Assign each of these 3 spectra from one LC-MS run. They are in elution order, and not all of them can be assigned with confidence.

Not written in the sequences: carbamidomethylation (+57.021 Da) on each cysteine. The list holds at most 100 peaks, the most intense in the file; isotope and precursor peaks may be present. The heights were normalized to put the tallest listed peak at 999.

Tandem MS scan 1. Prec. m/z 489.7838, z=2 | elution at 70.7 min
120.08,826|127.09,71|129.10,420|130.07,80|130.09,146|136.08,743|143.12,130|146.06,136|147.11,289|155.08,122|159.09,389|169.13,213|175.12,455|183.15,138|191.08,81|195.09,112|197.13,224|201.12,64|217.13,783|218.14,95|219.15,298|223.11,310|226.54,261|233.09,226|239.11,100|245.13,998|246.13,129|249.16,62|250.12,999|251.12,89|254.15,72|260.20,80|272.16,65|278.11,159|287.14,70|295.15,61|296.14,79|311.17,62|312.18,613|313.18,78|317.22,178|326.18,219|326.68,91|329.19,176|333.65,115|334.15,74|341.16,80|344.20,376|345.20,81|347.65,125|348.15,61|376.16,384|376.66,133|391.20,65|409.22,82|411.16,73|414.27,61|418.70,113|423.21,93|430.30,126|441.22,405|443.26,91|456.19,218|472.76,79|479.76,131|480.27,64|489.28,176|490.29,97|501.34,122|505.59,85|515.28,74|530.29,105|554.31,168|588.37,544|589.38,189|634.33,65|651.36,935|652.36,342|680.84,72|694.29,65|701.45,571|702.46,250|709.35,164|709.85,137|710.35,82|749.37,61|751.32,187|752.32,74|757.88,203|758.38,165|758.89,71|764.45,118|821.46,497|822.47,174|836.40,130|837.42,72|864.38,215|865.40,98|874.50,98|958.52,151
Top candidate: NYLSALGIK, 0.99
Precursor error: -1.6 ppm; Protein's organism: Fervidobacterium pennivorans; Neutral mass: 977.553 Da; Stretches of unproven order: N1-Y2
Fragment annotation:
a2: 250.12
Imm-Y: 136.08
y7: 701.45
y6: 588.37
y1-H2O: 129.10
y1: 147.11
y7 isotope: 702.46
y6 isotope: 589.38
y3: 317.22
b2: 278.11
y1-NH3: 130.09
y4: 430.30
y5: 501.34
a2 isotope: 251.12
y2: 260.20
internal LSA-H2O: 254.15
internal LSA: 272.16
b3: 391.20

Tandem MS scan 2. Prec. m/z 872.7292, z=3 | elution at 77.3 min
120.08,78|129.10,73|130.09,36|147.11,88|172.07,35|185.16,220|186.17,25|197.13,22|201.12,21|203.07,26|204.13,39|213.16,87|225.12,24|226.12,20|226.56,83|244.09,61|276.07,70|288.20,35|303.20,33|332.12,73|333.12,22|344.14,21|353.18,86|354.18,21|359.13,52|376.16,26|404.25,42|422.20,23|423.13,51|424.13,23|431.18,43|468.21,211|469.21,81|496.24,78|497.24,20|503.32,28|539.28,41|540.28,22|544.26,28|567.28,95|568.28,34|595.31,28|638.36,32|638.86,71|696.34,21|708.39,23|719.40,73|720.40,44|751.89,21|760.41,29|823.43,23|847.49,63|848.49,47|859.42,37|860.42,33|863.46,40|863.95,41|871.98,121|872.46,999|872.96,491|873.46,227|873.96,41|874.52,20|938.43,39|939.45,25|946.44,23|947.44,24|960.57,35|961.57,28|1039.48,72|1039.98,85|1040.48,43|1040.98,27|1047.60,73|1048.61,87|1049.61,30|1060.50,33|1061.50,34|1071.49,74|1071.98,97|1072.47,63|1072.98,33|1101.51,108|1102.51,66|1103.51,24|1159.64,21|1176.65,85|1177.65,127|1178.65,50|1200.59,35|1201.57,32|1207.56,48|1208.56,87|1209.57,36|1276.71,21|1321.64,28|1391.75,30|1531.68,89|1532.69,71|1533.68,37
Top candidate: GNFGVPTVFVSM(ox)MRDNGSCYYAK, 0.60 or GNFGVPTVFVSMM(ox)RDNGSCYYAK, 0.30
Protein's organism: Fervidobacterium pennivorans; Neutral mass: 2615.166 Da
Fragment annotation under the best match:
y1: 147.11
y18-CH4SO++ isotope: 1039.98
Imm-F: 120.08
y18++: 1071.49
y1-H2O: 129.10
y18-CH4SO++: 1039.48
b4-NH3: 359.13
y18-CH4SO++ 2nd isotope: 1040.48
y1-NH3: 130.09
b2: 172.07
y18-CH4SO++ 3rd isotope: 1040.98
b4: 376.16
y5-NH3++: 344.14
y2-NH3: 201.12
Likely also present: DCFIFNSPTEEDIR (2+, m/z 871.89): b2 276.07, y2 288.20, b3 423.13, y7 859.42, y9 1060.50, y10 1207.56

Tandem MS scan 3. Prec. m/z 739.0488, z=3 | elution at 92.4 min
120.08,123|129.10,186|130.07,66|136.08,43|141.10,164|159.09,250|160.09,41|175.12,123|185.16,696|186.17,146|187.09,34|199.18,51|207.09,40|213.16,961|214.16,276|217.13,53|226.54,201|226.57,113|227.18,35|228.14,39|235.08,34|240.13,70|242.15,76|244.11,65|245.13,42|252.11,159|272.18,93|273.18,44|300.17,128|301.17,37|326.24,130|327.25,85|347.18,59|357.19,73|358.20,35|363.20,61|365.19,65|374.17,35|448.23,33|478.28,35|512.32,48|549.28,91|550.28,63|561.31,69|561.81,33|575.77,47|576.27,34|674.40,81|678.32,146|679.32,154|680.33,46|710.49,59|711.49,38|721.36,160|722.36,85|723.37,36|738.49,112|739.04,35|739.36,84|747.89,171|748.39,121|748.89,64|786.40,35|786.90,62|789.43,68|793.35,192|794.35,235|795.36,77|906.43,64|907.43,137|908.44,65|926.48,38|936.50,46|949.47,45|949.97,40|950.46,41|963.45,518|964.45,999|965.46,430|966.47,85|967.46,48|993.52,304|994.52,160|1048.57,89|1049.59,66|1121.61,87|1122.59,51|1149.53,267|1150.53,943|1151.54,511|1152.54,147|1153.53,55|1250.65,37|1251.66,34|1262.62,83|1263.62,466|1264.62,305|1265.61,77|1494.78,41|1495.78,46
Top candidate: HNLLQDPFEKGFDLILCR, 0.99
Precursor error: -0.4 ppm; Protein's organism: Fervidobacterium pennivorans; Neutral mass: 2214.125 Da; Stretches of unproven order: H1-N2, Q5-D6, P7-F8, L16-C17
Fragment annotation:
y8: 993.52
y12++: 747.89
y8 isotope: 994.52
b6: 721.36
b2: 252.11
Imm-F: 120.08
y1: 175.12
y12++ isotope: 748.39
y9: 1121.61
b6 isotope: 722.36
b11-NH3: 1262.62
y5: 674.40
y4: 561.31
y6: 789.43
b3: 365.19
y12++ 2nd isotope: 748.89
b3-H2O: 347.18
y12 isotope: 1495.78
y7: 936.50
y12: 1494.78
y10: 1250.65
p+++: 739.04
b4: 478.28
b2-NH3: 235.08
y10 isotope: 1251.66
y3: 448.23
Likely also present: VIIWGIDEWSTR (2+, m/z 737.89): b2 213.16, b3 326.24, y3 363.20, b4 512.32, y4 549.28, y5 678.32, y6 793.35, y7 906.43, y8 963.45, y9 1149.53

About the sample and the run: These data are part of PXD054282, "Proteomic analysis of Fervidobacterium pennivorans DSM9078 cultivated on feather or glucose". This sample is of Fervidobacterium pennivorans DSM 9078 origin. Sample conditions: strain: DSM 9078; genome: CP003260. The protein sample was treated with trypsin for digestion. Which instrument? Orbitrap Exploris 480.